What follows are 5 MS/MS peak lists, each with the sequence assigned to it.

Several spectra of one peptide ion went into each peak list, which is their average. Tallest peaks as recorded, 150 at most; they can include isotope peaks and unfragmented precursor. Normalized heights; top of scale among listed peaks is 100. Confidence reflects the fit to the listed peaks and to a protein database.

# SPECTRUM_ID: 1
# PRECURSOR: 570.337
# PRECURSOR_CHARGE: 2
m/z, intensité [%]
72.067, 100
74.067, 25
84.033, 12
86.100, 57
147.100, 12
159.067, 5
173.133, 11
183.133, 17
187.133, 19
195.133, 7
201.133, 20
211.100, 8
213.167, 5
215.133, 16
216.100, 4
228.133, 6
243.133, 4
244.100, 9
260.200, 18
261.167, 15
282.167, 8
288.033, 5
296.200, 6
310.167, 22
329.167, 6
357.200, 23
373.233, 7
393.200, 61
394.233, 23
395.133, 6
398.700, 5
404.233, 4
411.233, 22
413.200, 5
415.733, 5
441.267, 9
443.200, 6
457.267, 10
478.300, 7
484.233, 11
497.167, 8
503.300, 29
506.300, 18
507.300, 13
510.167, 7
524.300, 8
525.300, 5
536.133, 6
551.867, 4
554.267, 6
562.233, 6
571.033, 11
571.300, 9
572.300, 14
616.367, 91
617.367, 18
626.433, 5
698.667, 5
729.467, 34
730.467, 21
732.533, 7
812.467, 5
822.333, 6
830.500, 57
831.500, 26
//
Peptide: Q[Gln->pyro-Glu]VVTLLNELK [99%]
Peak assignments: 260.20 y2; 503.30 y4; 616.37 y5; 729.47 y6; 830.50 y7; 211.10 b2; 310.17 b3; 411.23 b4; 524.30 b5; 812.47 y7-H2O; 393.20 b4-H2O; 506.30 b5-H2O; 525.30 b5 isotope; 617.37 y5 isotope; 730.47 y6 isotope; 831.50 y7 isotope

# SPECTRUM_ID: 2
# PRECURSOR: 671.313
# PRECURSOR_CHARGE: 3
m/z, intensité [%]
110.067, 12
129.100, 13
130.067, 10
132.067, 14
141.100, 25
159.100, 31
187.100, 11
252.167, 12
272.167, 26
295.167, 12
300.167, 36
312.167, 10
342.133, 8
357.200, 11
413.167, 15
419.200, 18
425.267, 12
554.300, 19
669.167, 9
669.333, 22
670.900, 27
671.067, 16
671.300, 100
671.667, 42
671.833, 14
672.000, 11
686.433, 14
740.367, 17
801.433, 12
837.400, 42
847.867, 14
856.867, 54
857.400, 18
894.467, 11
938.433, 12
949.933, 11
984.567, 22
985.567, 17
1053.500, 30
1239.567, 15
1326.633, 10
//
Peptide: LWGSGGQSWDTPADELHR [99%]
Peak assignments: 312.17 y2; 425.27 y3; 554.30 y4; 669.33 y5; 740.37 y6; 837.40 y7; 419.20 y7++; 938.43 y8; 1053.50 y9; 1239.57 y10; 1326.63 y11; 856.87 y16++; 949.93 y17++; 300.17 b2; 357.20 b3; 847.87 y16-H2O++; 272.17 a2; 671.30 precursor+++; 413.17 internal PADE

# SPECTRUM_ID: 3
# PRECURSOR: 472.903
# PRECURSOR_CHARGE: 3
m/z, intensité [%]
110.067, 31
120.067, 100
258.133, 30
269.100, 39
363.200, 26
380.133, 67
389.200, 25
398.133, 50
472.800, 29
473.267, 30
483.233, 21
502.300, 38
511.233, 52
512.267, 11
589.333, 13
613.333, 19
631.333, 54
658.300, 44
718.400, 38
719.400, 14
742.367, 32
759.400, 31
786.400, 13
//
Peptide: HMELFQELNQK [99%]
Peak assignments: 389.20 y3; 502.30 y4; 631.33 y5; 759.40 y6; 269.10 b2; 398.13 b3; 511.23 b4; 658.30 b5; 613.33 y5-H2O; 742.37 y6-NH3; 380.13 b3-H2O; 110.07 a1; 483.23 a4

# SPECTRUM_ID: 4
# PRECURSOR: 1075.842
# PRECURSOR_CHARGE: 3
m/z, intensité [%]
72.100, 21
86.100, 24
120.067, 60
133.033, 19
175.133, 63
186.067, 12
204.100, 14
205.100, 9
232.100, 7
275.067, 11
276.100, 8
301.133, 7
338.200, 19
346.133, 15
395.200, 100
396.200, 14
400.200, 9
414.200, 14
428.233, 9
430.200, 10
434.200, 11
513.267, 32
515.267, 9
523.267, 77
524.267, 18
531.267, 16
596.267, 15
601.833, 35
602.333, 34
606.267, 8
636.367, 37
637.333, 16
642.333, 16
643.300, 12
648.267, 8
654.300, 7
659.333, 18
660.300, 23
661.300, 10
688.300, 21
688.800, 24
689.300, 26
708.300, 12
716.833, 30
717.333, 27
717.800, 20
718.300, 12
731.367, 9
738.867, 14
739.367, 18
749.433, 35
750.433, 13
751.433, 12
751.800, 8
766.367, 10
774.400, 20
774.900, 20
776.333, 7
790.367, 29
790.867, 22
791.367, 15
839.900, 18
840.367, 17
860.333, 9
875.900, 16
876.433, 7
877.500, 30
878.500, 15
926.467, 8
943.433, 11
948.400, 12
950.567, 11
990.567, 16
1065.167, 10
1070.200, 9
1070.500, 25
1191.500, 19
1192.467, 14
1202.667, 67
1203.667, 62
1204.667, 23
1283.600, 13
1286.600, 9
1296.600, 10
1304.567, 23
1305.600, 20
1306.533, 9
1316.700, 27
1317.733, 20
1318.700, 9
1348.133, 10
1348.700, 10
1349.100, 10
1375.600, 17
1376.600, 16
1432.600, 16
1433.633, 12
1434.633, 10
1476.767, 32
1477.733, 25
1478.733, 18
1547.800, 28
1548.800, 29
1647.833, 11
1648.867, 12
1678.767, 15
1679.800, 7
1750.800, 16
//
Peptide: MVNSVEGC[Carbamidomethyl]AGDALAGFVAC[Carbamidomethyl]NPDLQLLQGYR [99%]
Protein: Triokinase/FMN cyclase (Tkfc, Q4KLZ6)
Peak assignments: 395.20 y3; 523.27 y4; 636.37 y5; 749.43 y6; 877.50 y7; 990.57 y8; 1202.67 y10; 601.83 y10++; 1316.70 y11; 1476.77 y12; 738.87 y12++; 1547.80 y13; 774.40 y13++; 1283.60 y24++; 1348.13 y25++; 531.27 b5; 660.30 b6; 948.40 b9; 1191.50 b12; 1304.57 b13; 1375.60 b14; 1432.60 b15; 1678.77 b17; 513.27 b5-H2O; 643.30 b6-NH3; 860.33 b8-NH3; 1286.60 b13-H2O; 1070.20 precursor-NH3+++; 205.10 internal GF; 430.20 internal NSVE; 396.20 y3 isotope; 524.27 y4 isotope; 602.33 y10++ isotope; 661.30 b6 isotope; 739.37 y12++ isotope; 750.43 y6 isotope; 751.43 y6 2nd isotope; 774.90 y13++ isotope; 878.50 y7 isotope; 1203.67 y10 isotope; 1204.67 y10 2nd isotope; 1376.60 b14 isotope; 1548.80 y13 isotope

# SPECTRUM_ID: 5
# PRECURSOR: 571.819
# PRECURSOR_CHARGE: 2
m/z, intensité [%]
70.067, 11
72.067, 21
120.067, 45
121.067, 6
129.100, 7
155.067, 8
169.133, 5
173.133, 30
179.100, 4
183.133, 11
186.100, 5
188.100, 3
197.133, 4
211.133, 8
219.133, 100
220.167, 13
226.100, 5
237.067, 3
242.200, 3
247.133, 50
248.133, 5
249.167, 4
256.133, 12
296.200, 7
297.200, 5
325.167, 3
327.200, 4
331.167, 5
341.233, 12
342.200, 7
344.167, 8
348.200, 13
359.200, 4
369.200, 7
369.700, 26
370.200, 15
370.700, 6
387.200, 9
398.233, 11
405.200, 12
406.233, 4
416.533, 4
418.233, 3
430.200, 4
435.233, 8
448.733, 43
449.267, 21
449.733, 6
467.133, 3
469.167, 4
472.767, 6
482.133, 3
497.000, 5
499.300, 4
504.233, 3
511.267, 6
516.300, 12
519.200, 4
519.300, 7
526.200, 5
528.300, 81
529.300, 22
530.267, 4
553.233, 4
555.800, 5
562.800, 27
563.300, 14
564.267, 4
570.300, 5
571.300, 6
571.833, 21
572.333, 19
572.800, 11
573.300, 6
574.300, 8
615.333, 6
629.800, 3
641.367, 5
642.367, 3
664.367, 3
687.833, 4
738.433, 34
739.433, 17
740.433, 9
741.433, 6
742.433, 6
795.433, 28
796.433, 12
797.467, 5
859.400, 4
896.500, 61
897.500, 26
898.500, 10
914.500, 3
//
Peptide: FVTGPLPAQGR [99%]
Peak assignments: 528.30 y5; 641.37 y6; 738.43 y7; 795.43 y8; 398.23 y8++; 896.50 y9; 348.20 b3; 405.20 b4; 615.33 b6; 511.27 y5-NH3; 256.13 y5-NH3++; 387.20 b4-H2O; 562.80 precursor-H2O++; 70.07 imm P; 529.30 y5 isotope; 563.30 precursor-H2O++ isotope; 642.37 y6 isotope; 739.43 y7 isotope; 740.43 y7 2nd isotope; 741.43 y7 3rd isotope; 796.43 y8 isotope; 897.50 y9 isotope; 898.50 y9 2nd isotope

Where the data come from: The sample was prepared from Rattus norvegicus. Fragmented using CID.